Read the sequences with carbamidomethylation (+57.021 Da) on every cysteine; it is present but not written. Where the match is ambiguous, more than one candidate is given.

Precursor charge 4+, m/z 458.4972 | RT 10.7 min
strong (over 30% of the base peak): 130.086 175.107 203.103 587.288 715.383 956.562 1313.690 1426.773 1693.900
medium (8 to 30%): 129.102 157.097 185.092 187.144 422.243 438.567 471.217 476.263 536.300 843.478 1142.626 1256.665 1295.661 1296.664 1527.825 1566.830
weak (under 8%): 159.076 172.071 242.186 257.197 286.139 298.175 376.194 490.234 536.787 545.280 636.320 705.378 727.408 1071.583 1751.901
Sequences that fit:
#1 TTTTLGNADLKKPNGGSR	firm, 99%
Mods: none; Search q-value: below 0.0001; Source protein: DUF4440 domain-containing protein (SMACR_07240, A0A8S8ZS55); Protein positions: 15-32; Precursor neutral mass: 1829.960 Da
Identified fragments: 587.288 is y6+, 1313.690 is y13+, 1426.773 is y14+, 715.383 is y7+, 956.562 is y9+, 175.107 is a2+, 203.103 is b2+, 185.092 is b2-H2O+, 1527.825 is y15+, 1256.665 is y12+, 843.478 is y8+, 1142.626 is y11+, 536.300 is y10++, 438.567 is y13+++, 1296.664 is y13-NH3+, 422.243 is y8++, 476.263 is y14+++, 286.139 is b3-H2O+, 172.071 is internal GN, 257.197 is internal KK, 705.378 is y14-NH3++, 242.186 is internal LK, 490.234 is y5+, 1071.583 is y10+, 376.194 is y4+

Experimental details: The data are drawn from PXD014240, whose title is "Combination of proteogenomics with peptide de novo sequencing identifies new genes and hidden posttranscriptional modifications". Biological source: Sordaria macrospora. Recorded for this sample: strain: R19027 (wild type); genotype: wild type; genome: PRJNA391581; material: mycelium; time: 7 days; medium: BMM liquid medium; method: trypsin digestion, pH 8. The proteins underwent trypsin digestion.